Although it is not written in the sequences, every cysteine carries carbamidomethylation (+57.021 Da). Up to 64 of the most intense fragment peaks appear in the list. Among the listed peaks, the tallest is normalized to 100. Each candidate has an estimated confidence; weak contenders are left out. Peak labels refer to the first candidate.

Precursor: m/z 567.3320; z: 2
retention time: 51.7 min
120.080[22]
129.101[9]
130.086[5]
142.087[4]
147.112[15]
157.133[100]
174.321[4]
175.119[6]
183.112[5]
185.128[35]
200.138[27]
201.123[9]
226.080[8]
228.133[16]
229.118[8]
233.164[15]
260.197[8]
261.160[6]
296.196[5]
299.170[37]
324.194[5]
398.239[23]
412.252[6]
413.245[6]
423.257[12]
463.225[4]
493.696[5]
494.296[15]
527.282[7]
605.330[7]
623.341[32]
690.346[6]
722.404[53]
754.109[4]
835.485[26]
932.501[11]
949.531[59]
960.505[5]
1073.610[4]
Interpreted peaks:
147.112 → y1+ +K
260.197 → y2+ +L
423.257 → y3+ +Y
494.296 → y4+ +A
623.341 → y5+ +E
722.404 → y6+ +V
835.485 → y7+ +L
949.531 → y8+ +N
185.128 → b2+ +AL
299.170 → b3+ +N
412.252 → b4+ +L
129.101 → y1-H2O+
130.086 → y1-NH3+
605.330 → y5-H2O+
932.501 → y8-NH3+
157.133 → a2+
200.138 → int. LN-CO
201.123 → int. VE-CO
228.133 → int. LN
229.118 → int. VE
Assignment: ALNLVEAYLK 99%
Formula: C53H88N12O15; Calculated monoisotopic mass: 1132.6492 Da; Precursor mass error: +0.2 ppm; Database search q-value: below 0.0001; Organism: Caenorhabditis elegans; Observed mass: 1132.649 Da

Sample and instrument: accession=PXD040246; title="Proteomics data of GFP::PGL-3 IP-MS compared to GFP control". The biological source of the sample is Caenorhabditis elegans. Conditions of this sample: material: embryos; treatment: heat stress (26 °C); extract: GFP-Trap immunoprecipitation. Protease used: trypsin. Instrument: Orbitrap Exploris 480, HCD.